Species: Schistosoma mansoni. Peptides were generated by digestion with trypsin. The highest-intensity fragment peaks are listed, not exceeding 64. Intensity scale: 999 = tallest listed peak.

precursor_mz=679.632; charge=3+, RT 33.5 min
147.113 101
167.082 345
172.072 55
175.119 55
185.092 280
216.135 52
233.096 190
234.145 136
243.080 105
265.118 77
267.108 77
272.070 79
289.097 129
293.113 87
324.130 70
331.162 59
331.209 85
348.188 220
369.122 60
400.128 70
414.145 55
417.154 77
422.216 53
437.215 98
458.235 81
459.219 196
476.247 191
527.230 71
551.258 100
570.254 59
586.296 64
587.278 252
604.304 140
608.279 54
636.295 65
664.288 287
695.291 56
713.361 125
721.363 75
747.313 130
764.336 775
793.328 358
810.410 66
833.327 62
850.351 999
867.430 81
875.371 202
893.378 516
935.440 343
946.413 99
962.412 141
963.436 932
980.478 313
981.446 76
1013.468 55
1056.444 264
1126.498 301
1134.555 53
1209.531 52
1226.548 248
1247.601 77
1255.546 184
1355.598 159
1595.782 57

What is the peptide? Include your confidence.
EMGNIHEGLYEC[Carbamidomethyl]QQNSK (firm, 99%)

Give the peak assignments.
- 147.11: y1+
- 172.07: internal-GN
- 216.14: y2-H2O+
- 233.10: a2+
- 234.15: y2+
- 243.08: b2-H2O+
- 265.12: internal-YE-CO
- 267.11: internal-HE
- 289.10: internal-C[Carbamidomethyl]Q
- 293.11: internal-YE
- 324.13: internal-HEG
- 331.16: y3-NH3+
- 348.19: y3+
- 414.15: b4-H2O+
- 417.15: internal-C[Carbamidomethyl]QQ
- 422.22: internal-GNIH
- 437.22: internal-IHEG
- 458.24: y4-H2O+
- 459.22: y4-NH3+
- 476.25: y4+
- 527.23: b5-H2O+
- 586.30: y5-H2O+
- 587.28: y5-NH3+
- 604.30: y5+
- 664.29: b6-H2O+
- 747.31: y6-NH3+
- 764.34: y6+
- 793.33: b7-H2O+
- 850.35: b8-H2O+
- 875.37: y7-H2O+
- 893.38: y7+
- 963.44: b9-H2O+
- 981.45: b9+
- 1056.44: y8+
- 1126.50: b10-H2O+
- 1209.53: y10-NH3+
- 1226.55: y10+
- 1255.55: b11-H2O+
- 1355.60: y11+

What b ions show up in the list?
b9.